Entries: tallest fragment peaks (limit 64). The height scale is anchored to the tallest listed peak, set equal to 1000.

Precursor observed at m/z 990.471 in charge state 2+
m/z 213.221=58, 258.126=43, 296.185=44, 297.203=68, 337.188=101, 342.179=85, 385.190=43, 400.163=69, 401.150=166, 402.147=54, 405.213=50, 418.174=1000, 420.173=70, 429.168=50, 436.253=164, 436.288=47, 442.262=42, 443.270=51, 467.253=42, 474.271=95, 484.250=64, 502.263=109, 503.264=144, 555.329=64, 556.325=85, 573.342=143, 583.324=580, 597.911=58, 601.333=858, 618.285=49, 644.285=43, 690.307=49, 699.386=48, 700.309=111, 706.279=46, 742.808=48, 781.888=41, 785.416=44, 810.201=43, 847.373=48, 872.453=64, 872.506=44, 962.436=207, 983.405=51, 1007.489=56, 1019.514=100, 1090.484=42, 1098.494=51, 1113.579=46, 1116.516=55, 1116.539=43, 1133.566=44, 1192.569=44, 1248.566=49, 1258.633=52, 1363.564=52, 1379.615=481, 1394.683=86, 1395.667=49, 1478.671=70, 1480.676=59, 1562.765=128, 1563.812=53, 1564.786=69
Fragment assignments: 418.17 = y4 | 700.31 = y8 | 847.37 = y9 +F | 1379.62 = y14 | 1478.67 = y15 +V | 502.26 = b5 | 601.33 = b6 +V | 785.42 = b8 +PS | 872.45 = b9 +S | 1019.51 = b10 +F | 1133.57 = b11 +N | 1394.68 = b14 +FGG | 1562.77 = b16 +PA | 400.16 = y4-H2O | 401.15 = y4-NH3 | 385.19 = b4-H2O | 484.25 = b5-H2O | 583.32 = b6-H2O | 1116.54 = b11-NH3 | 474.27 = a5 | 573.34 = a6
Peptide: FSAPVVPSSFNFGGPAPGMN
Confidence in the match: fairly high
Alternatives: n/a
Molecular formula: C91H130N22O26S
Calculated mass: 1978.9247 Da
Backbone bonds with an ion: 9 of 19
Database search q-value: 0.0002
Protein: Importin-7 (IPO7, O95373)
Taxon: Homo sapiens

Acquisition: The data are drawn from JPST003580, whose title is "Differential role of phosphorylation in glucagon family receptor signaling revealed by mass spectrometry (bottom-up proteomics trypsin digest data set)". Derived from Homo sapiens. Recorded for this sample: strain: FreeStyle 293-F; material: cells; treatment: glucagon (1-29); dose: 1 µM; time: 10 min. Digestion enzyme: trypsin.